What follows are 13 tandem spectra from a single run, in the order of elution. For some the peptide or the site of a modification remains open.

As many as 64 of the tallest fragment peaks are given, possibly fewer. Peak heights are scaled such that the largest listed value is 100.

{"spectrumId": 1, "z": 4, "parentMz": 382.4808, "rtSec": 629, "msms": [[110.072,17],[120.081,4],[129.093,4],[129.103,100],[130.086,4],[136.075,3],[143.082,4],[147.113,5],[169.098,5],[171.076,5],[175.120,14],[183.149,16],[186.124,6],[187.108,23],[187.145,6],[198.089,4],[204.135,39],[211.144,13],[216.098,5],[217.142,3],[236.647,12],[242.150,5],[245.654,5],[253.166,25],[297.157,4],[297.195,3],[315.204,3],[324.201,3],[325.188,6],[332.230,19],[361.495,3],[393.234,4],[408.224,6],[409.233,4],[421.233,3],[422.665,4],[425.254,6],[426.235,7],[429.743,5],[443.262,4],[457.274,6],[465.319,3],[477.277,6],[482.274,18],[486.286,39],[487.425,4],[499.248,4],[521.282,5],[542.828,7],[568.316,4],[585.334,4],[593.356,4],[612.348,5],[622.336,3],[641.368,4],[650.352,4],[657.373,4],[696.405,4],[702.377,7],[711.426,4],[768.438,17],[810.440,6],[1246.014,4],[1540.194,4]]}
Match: KVNTLIRPDGTKK[Carbamidomethyl]
Assignment confidence: uncertain, 55%
Other contenders: KVNTLIRPDGTK[Carbamidomethyl]K [outside chance, 15%]
The doubt is over which residue is modified.
Observed mass: 1525.894 Da
Marked peaks, taking the likeliest candidate:
- y(1)-H2O, 186.124
- y(1)-NH3, 187.108
- y(1), 204.135
- b(2)-NH3, 211.144
- y(3)++, 217.142
- y(4)-H2O++, 236.647
- y(4)++, 245.654
- y(2)-NH3, 315.204
- b(3)-H2O, 324.201
- b(3)-NH3, 325.188
- y(2), 332.230
- y(7)-NH3++, 421.233
- b(4)-H2O, 425.254
- b(4)-NH3, 426.235
- y(7)++, 429.743
- b(4), 443.262
- y(8)-H2O++, 477.277
- int. IRPD, 482.274
- y(8)++, 486.286
- y(9)++, 542.828
- y(10)++, 593.356
- y(11)-H2O++, 641.368
- y(6), 702.377

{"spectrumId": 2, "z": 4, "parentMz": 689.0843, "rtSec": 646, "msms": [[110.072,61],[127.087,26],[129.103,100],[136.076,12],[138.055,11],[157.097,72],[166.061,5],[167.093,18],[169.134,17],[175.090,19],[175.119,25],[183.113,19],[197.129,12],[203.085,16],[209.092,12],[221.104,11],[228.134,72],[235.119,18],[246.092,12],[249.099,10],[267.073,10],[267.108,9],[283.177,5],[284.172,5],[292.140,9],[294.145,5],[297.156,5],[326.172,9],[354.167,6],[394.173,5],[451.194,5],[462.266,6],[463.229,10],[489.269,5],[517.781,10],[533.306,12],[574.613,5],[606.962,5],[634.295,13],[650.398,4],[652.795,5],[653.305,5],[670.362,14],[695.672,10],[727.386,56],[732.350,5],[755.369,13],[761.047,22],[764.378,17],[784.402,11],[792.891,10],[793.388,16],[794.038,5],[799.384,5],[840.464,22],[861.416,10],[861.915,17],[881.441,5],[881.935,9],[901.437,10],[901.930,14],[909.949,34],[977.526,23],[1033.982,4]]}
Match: GVAMNPVEHPHGGGNH[Carbamidomethyl]QHIGHASTVR
Assignment confidence: uncertain, 60%
Other contenders: GVAMNPVEHPH[Carbamidomethyl]GGGNHQHIGHASTVR [outside chance, 5%]
The doubt is over which residue is modified.
Observed mass: 2752.308 Da
Marked peaks, taking the likeliest candidate:
- imm H, 110.072
- a(2), 129.103
- b(2), 157.097
- int. PV-CO, 169.134
- int. AM-CO, 175.090
- y(1), 175.119
- int. PV, 197.129
- int. AM, 203.085
- b(3), 228.134
- int. HP, 235.119
- int. MN, 246.092
- int. EH-H2O, 249.099
- int. EH, 267.108
- int. PHG, 292.140
- int. PVE, 326.172
- y(4), 462.266
- int. PVEH, 463.229
- y(9)++, 489.269
- y(5), 533.306
- y(16)+++, 574.613
- y(17)+++, 606.962
- y(6), 670.362
- y(19)+++, 695.672
- y(7), 727.386
- y(14)-H2O++, 755.369
- y(21)+++, 761.047
- y(14)++, 764.378
- y(15)++, 792.891
- y(15)++ M+1, 793.388
- y(8), 840.464
- y(16)++, 861.416
- y(16)++ M+1, 861.915
- y(17)-NH3++, 901.437
- y(17)++, 909.949
- y(9), 977.526
- b(20)-NH3++, 1033.982

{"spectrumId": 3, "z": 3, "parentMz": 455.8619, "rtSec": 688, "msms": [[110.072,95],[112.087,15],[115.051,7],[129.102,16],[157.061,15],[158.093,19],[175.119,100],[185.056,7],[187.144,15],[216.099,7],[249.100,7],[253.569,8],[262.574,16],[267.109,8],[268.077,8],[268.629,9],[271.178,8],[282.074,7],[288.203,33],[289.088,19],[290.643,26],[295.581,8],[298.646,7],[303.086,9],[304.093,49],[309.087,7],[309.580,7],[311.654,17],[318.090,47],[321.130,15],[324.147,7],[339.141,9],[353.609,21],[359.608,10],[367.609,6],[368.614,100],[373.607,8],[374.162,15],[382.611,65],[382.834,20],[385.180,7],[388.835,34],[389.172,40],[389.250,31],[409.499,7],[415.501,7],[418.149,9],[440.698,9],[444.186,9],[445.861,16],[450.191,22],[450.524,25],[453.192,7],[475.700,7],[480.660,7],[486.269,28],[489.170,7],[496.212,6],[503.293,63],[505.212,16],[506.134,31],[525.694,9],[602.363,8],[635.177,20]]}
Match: SNHEEEVNTLR and a calcium ion in place of two protons (+37.947 Da), position not fixed by the fragments
Assignment confidence: probable, 90%
Observed mass: 1364.564 Da
Marked peaks:
- imm H, 110.072
- imm R-NH3, 112.087
- y(1)-NH3, 158.093
- y(1), 175.119
- b(2)-NH3, 185.056
- int. NT, 216.099
- b(4)++, 253.569
- y(2)-NH3, 271.178
- y(2), 288.203
- b(5)-H2O++, 309.087
- b(5)-NH3++, 309.580
- b(5)++, 318.090
- b(3)-H2O, 321.130
- b(3), 339.141
- b(6)-H2O++, 373.607
- b(6)++, 382.611
- y(9)+++, 388.835
- y(9)+++ M+1, 389.172
- y(3), 389.250
- precursor-NH3+++, 450.191
- precursor-NH3+++ M+1, 450.524
- y(4)-NH3, 486.269
- b(8)++, 489.170
- y(4), 503.293
- y(8)-H2O++, 505.212
- b(4), 506.134
- y(5), 602.363
- b(5), 635.177

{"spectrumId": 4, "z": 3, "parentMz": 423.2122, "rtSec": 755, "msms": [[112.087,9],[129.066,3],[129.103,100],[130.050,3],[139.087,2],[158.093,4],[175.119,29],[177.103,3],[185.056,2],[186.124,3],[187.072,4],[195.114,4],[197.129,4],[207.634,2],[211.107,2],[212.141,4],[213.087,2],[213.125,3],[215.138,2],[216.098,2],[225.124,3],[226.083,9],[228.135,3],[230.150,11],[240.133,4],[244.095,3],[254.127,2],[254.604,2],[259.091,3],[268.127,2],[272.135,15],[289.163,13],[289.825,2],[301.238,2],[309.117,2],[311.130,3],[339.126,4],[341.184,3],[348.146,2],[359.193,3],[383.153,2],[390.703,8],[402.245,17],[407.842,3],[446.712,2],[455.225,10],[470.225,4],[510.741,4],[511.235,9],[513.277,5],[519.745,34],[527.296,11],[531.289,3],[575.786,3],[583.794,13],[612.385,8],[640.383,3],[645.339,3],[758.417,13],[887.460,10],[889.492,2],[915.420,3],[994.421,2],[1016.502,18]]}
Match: TKEEINELNR with a sodium ion in place of a proton (+21.982 Da); the site is not settled
Assignment confidence: probable, 90%
Observed mass: 1266.615 Da
Marked peaks:
- imm R-NH3, 112.087
- y(1)-NH3, 158.093
- y(1), 175.119
- b(2)-H2O, 212.141
- b(2)-NH3, 213.125
- int. NE-CO, 216.098
- int. NE-H2O, 226.083
- int. IN, 228.135
- b(2), 230.150
- int. NE, 244.095
- y(2)-NH3, 272.135
- y(2), 289.163
- b(3)-H2O, 341.184
- b(3), 359.193
- y(3), 402.245
- y(7)-NH3++, 446.712
- y(7)++, 455.225
- y(8)-H2O++, 510.741
- y(8)-NH3++, 511.235
- y(4)-H2O, 513.277
- y(8)++, 519.745
- y(4), 531.289
- y(9)++, 583.794
- y(5), 645.339
- y(6), 758.417

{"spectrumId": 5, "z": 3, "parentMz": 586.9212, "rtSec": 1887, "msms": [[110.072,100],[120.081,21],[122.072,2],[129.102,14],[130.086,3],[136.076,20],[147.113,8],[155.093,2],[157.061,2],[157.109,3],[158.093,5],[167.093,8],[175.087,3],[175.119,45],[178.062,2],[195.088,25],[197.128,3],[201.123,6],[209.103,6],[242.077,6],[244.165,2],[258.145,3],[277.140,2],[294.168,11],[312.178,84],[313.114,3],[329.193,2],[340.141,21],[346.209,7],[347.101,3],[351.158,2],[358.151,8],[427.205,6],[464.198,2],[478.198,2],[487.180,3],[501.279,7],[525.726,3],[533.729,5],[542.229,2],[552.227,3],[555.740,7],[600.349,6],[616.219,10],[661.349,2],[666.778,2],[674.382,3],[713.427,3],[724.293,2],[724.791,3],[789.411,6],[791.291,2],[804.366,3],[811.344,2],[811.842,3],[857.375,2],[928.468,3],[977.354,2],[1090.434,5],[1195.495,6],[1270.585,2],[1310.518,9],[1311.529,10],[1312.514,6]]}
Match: HGYIGEFEYVDDHR with a sodium ion in place of a proton (+21.982 Da) (unlocalised)
Assignment confidence: probable, 90%
Observed mass: 1757.742 Da
Marked peaks:
- imm H, 110.072
- imm F, 120.081
- imm Y, 136.076
- y(1)-H2O, 157.109
- y(1)-NH3, 158.093
- a(2), 167.093
- y(1), 175.119
- b(2), 195.088
- y(2)-H2O, 294.168
- y(2), 312.178
- b(3)-H2O, 340.141
- b(3), 358.151
- y(3), 427.205
- b(8)++, 478.198
- y(4), 542.229
- b(11)++, 666.778
- b(12)++, 724.293
- b(12)++ M+1, 724.791
- b(7), 804.366
- y(13)++, 811.344
- y(13)++ M+1, 811.842

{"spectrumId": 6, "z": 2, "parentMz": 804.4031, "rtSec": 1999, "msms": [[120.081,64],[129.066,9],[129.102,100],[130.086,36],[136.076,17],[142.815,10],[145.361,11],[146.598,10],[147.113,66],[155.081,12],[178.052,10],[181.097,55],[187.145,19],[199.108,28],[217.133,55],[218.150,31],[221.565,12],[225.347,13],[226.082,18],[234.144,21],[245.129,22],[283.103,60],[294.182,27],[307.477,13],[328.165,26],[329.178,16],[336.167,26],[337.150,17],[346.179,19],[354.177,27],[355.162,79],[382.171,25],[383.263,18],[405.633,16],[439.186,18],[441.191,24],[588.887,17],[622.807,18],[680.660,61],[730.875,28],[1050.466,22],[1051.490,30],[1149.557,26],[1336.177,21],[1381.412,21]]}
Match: FPTLVSHQESLEAK + a sodium ion in place of a proton (+21.982 Da) (site open)
Assignment confidence: probable, 90%
Observed mass: 1606.792 Da
Marked peaks:
- imm F, 120.081
- y(1)-H2O, 129.102
- y(1)-NH3, 130.086
- y(1), 147.113
- a(2), 217.133
- y(2), 218.150
- b(2), 245.129
- b(3)-H2O, 328.165
- y(3)-H2O, 329.178
- b(3), 346.179
- b(11)-NH3++, 622.807
- y(13)++, 730.875
- y(10), 1149.557

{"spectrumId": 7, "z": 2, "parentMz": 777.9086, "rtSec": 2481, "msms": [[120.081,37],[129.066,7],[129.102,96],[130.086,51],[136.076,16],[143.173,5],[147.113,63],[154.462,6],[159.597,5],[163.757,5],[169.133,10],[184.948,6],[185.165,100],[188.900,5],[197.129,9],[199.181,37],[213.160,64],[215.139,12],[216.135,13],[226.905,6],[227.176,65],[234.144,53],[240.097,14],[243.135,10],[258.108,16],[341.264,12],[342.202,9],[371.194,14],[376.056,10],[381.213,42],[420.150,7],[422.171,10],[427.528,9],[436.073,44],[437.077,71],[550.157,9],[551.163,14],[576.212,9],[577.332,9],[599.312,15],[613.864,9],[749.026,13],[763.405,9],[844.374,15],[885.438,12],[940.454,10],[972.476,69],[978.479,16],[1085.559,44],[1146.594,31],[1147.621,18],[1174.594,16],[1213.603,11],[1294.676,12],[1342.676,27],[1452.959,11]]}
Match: unidentified
Observed mass: 1553.803 Da

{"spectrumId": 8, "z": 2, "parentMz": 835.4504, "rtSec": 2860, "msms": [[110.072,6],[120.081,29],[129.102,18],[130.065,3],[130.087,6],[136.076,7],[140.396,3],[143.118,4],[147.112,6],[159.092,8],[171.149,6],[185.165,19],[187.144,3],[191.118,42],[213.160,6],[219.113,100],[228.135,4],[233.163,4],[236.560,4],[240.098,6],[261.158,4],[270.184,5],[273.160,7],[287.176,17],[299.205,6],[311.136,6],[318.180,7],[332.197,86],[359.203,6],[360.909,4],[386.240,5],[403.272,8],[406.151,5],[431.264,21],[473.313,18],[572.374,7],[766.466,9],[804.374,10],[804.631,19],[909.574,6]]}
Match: AFIVVGDSN[Deamidated]GHVGLGVK
Assignment confidence: uncertain, 60%
Observed mass: 1668.886 Da
Marked peaks:
- imm H, 110.072
- imm F, 120.081
- y(1)-H2O, 129.102
- y(1)-NH3, 130.087
- y(1), 147.112
- int. IV-CO, 185.165
- a(2), 191.118
- int. IV, 213.160
- b(2), 219.113
- int. GLG, 228.135
- int. FI-CO, 233.163
- int. FI, 261.158
- int. VGL, 270.184
- b(3), 332.197
- a(4), 403.272
- b(4), 431.264
- y(5), 473.313
- y(6), 572.374
- y(8), 766.466

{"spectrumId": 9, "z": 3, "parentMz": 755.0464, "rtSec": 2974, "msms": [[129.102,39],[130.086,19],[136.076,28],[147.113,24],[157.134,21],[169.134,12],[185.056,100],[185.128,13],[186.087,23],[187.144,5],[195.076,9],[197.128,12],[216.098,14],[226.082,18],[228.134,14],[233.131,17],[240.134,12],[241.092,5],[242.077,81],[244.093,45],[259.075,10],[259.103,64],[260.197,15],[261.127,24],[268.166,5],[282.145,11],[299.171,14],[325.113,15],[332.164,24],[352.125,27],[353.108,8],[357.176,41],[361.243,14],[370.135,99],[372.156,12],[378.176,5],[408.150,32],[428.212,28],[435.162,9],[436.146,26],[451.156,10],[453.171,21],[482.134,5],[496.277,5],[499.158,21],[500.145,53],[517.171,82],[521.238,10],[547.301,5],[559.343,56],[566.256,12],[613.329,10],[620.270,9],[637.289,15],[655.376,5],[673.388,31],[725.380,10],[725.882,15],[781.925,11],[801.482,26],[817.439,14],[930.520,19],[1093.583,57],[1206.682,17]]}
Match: SN[Ammonia-loss]GQM[Oxidation]LAINEIYEKNPTTIK
Assignment confidence: favoured, 70%
Observed mass: 2262.117 Da
Marked peaks:
- y(1)-H2O, 129.102
- y(1)-NH3, 130.086
- imm Y, 136.076
- y(1), 147.113
- int. LA-CO, 157.134
- b(2), 185.056
- int. LA, 185.128
- int. GQ, 186.087
- int. NE-CO, 216.098
- int. NE-H2O, 226.082
- int. IN, 228.134
- int. M[Oxidation]L-CO, 233.131
- b(3), 242.077
- int. NE, 244.093
- y(2), 260.197
- int. M[Oxidation]L, 261.127
- int. AIN, 299.171
- int. M[Oxidation]LA, 332.164
- b(4)-H2O, 352.125
- b(4)-NH3, 353.108
- int. INE, 357.176
- y(3), 361.243
- b(4), 370.135
- int. AINE, 428.212
- b(5)-CH4SO, 453.171
- b(5)-H2O, 499.158
- b(5)-NH3, 500.145
- b(5), 517.171
- y(9)++, 547.301
- y(5), 559.343
- b(6)-CH4SO, 566.256
- b(7)-CH4SO, 637.289
- y(6)-H2O, 655.376
- y(6), 673.388
- y(12)++, 725.380
- y(12)++ M+1, 725.882
- y(13)++, 781.925
- y(7), 801.482
- y(14)++, 817.439
- y(8), 930.520
- y(9), 1093.583
- y(10), 1206.682

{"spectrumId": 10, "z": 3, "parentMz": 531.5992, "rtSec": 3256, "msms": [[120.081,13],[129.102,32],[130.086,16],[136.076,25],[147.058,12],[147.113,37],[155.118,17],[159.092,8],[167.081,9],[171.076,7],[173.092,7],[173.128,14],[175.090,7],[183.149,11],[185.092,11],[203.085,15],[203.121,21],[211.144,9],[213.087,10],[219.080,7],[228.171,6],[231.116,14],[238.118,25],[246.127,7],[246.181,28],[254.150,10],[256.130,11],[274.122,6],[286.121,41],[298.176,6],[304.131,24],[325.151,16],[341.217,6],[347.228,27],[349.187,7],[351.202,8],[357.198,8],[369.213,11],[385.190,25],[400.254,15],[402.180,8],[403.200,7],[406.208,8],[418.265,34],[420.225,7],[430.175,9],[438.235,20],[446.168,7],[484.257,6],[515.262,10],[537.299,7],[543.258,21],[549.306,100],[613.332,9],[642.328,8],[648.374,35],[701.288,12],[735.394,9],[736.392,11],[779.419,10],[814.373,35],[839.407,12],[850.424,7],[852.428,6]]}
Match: LPSAC[Propionamide]VGDMVMATVK
Assignment confidence: probable, 90%
Modified residues: propionamide on C5
Formula: C67H117N17O21S3
Share of listed intensity explained: 70%
Backbone bonds with an ion: 12 of 14
Observed mass: 1591.776 Da
Marked peaks:
- y(1)-H2O, 129.102
- y(1)-NH3, 130.086
- y(1), 147.113
- int. PS-H2O, 167.081
- int. AT, 173.092
- int. MA-CO, 175.090
- a(2), 183.149
- int. PS, 185.092
- int. MA, 203.085
- int. MV-CO, 203.121
- b(2), 211.144
- y(2)-H2O, 228.171
- int. MV, 231.116
- int. PSA-H2O, 238.118
- int. C[Propionamide]V-CO, 246.127
- y(2), 246.181
- int. PSA, 256.130
- int. C[Propionamide]V, 274.122
- int. MAT-H2O, 286.121
- b(3), 298.176
- int. MAT, 304.131
- a(4), 341.217
- y(3), 347.228
- b(4)-H2O, 351.202
- b(4), 369.213
- y(4)-H2O, 400.254
- int. AC[Propionamide]VG, 402.180
- int. VMAT, 403.200
- y(4), 418.265
- int. PSAC[Propionamide], 430.175
- int. C[Propionamide]VGD, 446.168
- a(5), 515.262
- b(5), 543.258
- y(5), 549.306
- b(6), 642.328
- y(6), 648.374
- y(7), 779.419
- b(8), 814.373

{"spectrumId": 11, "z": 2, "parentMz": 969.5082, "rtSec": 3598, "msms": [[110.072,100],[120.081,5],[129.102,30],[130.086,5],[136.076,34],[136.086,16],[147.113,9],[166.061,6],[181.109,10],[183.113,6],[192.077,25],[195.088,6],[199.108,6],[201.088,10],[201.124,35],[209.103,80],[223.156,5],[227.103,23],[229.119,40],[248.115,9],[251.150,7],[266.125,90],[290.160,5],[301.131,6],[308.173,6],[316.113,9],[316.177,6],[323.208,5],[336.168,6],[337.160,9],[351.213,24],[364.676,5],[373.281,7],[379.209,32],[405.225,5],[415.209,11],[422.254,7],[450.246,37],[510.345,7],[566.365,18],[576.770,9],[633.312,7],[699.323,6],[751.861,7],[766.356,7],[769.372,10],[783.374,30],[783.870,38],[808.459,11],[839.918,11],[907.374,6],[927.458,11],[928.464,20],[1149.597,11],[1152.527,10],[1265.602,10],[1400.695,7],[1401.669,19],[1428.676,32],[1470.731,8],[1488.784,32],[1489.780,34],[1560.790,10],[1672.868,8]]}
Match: AHGLAPEIPEDLYHLIK + a sodium ion in place of a proton (+21.982 Da) (site open)
Assignment confidence: probable, 90%
Observed mass: 1937.002 Da
Marked peaks:
- imm H, 110.072
- y(1)-H2O, 129.102
- y(1)-NH3, 130.086
- imm Y, 136.076
- y(1), 147.113
- a(2), 181.109
- int. HG, 195.088
- int. PE-CO, 199.108
- int. DL-CO, 201.124
- b(2), 209.103
- int. HL-CO, 223.156
- int. PE, 227.103
- int. DL, 229.119
- b(3)-H2O, 248.115
- int. HL, 251.150
- b(3), 266.125
- int. YH, 301.131
- int. HGL, 308.173
- a(4), 351.213
- y(3), 373.281
- b(4), 379.209
- a(5), 422.254
- b(5), 450.246
- y(4), 510.345
- b(11)++, 576.770
- b(12)++, 633.312
- b(14)++, 783.374
- b(14)++ M+1, 783.870
- b(15)++, 839.918
- y(9), 1149.597
- b(11), 1152.527
- b(12), 1265.602
- b(13), 1428.676
- y(12), 1488.784
- y(12) M+1, 1489.780
- y(14), 1672.868

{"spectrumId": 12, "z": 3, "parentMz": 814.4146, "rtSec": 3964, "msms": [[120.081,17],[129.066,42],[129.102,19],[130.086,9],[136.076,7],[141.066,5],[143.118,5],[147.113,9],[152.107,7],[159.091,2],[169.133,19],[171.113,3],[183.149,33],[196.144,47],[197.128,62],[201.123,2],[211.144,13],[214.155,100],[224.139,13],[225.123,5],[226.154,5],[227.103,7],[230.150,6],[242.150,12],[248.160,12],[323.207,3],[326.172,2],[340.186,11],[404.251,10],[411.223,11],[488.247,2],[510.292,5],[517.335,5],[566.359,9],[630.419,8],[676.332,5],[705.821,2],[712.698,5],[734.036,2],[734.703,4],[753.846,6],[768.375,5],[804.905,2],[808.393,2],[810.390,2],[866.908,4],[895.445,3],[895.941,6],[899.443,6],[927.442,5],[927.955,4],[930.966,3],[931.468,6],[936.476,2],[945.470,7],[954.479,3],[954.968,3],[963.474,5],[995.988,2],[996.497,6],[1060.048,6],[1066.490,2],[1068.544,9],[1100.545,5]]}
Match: QIPIEAVFQKDEM[Oxidation]IDIIGVTK plus a calcium ion in place of two protons (+37.947 Da), site not determined
Assignment confidence: uncertain, 40%
Observed mass: 2440.222 Da
Marked peaks:
- imm F, 120.081
- y(1)-H2O, 129.102
- y(1)-NH3, 130.086
- y(1), 147.113
- a(2), 214.155
- b(2)-H2O, 224.139
- b(2)-NH3, 225.123
- y(2)-H2O, 230.150
- b(2), 242.150
- y(2), 248.160
- int. PIE, 340.186
- y(4), 404.251
- int. PIEA, 411.223
- int. PIEAV, 510.292
- y(5), 517.335
- y(6), 630.419
- y(19)+++, 734.036
- y(15)++, 895.445
- y(16)++, 930.966
- y(19)-CH4SO++, 1068.544
- y(19)++, 1100.545

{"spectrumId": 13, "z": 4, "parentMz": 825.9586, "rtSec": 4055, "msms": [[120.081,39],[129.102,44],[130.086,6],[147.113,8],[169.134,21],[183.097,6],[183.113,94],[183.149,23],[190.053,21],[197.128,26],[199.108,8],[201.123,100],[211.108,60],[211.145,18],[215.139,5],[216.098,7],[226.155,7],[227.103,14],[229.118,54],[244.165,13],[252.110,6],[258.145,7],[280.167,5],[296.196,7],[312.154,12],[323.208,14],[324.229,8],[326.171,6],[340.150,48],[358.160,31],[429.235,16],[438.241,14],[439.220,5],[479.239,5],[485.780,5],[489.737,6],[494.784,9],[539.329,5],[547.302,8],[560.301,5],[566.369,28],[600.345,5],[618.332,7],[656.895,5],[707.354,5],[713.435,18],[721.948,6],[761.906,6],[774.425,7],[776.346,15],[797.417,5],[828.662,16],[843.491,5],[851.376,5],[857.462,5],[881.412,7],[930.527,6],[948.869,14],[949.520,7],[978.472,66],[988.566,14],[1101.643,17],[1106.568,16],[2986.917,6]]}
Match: EVEVPVVGGHAGVTILPLLSQVKPPC[Propionamide]SFTQK
Assignment confidence: outside chance, 35%
Observed mass: 3299.805 Da
Marked peaks:
- imm F, 120.081
- y(1)-H2O, 129.102
- y(1)-NH3, 130.086
- y(1), 147.113
- int. VP-CO, 169.134
- int. LP-CO, 183.149
- int. VP, 197.128
- a(2), 201.123
- b(2)-H2O, 211.108
- int. LP, 211.145
- int. TI, 215.139
- int. SQ, 216.098
- int. KP, 226.155
- b(2), 229.118
- int. GGH, 252.110
- y(2)-NH3, 258.145
- int. VPV, 296.196
- int. KPP, 323.208
- int. ILP, 324.229
- int. EVP, 326.171
- b(3)-H2O, 340.150
- b(3), 358.160
- b(4)-H2O, 439.220
- y(8)++, 489.737
- int. PVVGGH, 547.302
- y(7), 881.412
- y(27)+++, 948.869
- y(8), 978.472
- y(9), 1106.568

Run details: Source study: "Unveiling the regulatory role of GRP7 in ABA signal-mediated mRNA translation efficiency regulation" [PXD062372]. Taxon: Arabidopsis thaliana. Anti-FLAG immunoprecipitation from three-day-old seedlings; elution in SDS buffer, Coomassie gel, in-gel DTT reduction, iodoacetamide alkylation, trypsin digestion, acetonitrile peptide extraction; nanoLC-MS/MS on Q Exactive. Conditions of this sample: material: seedlings, 3 days old; strain: Col-0; genotype: pACTIN2::FLAG-eL18y transgenic; extract: anti-FLAG immunoprecipitate; method: in-gel digest, nanoLC-MS/MS Q Exactive. Enzyme: trypsin. Fragmentation was carried out by HCD.